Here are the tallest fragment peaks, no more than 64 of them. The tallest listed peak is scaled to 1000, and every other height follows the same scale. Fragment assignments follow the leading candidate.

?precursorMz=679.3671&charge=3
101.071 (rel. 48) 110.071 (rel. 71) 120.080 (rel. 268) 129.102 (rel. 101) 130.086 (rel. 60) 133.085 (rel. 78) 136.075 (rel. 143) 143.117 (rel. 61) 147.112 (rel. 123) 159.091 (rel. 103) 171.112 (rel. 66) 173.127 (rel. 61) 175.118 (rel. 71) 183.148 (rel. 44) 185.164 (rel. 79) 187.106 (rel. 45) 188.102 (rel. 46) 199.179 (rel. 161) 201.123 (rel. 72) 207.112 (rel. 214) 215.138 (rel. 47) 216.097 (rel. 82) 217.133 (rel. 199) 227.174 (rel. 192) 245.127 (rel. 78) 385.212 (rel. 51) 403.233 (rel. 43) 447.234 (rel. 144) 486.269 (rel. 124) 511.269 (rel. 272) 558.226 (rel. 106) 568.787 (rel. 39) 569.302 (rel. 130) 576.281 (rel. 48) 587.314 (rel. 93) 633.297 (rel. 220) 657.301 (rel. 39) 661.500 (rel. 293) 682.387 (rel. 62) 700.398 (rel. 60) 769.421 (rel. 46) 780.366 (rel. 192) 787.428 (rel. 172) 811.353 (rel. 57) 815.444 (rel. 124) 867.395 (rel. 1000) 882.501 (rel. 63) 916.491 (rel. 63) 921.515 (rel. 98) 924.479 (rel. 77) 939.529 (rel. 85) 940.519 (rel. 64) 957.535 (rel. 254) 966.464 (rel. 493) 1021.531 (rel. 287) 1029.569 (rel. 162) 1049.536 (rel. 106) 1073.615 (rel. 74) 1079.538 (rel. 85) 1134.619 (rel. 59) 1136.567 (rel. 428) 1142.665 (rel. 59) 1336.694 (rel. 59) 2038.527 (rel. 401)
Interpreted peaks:
- y1, 147.112
- y3, 447.234
- y4, 576.281
- y5, 633.297
- y6, 780.366
- y7, 867.395
- y8, 966.464
- y9, 1079.538
- y10, 1136.567
- y10++, 568.787
- y12, 1336.694
- b2, 245.127
- b4, 486.269
- b5, 587.314
- b6, 700.398
- b7, 787.428
- b9, 957.535
- y1-H2O, 129.102
- y1-NH3, 130.086
- b5-H2O, 569.302
- b6-H2O, 682.387
- b7-H2O, 769.421
- b8-H2O, 882.501
- b9-H2O, 939.529
- b9-NH3, 940.519
- a2, 217.133
- internal IG-CO, 143.117
- internal IG, 171.112
- internal IS-CO, 173.127
- internal VS, 187.106
- internal IS, 201.123
- internal TI, 215.138
- imm(Q), 101.071
- imm(H), 110.071
- imm(F), 120.080
- imm(Y), 136.075
Proposed peptide: PFLQTISIGLVSFGEHYK - very strong
Modified residues: none | Calculated monoisotopic mass: 2035.0779 Da | Explained intensity: 61% | From protein: Hormone-sensitive lipase (LIPE, Q05469) | Residues: 480-497 | Species: Homo sapiens | Neutral mass: 2035.079 Da | Residues the ladder does not order: P1-F2, L3-Q4, H16-Y17

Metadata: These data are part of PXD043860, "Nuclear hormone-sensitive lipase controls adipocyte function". The origin of the sample is Homo sapiens. The peptides result from digestion with trypsin. Acquired on Q Exactive. These are deconvoluted peaks, so an ion of higher charge, the precursor included, can appear at its 1+ m/z.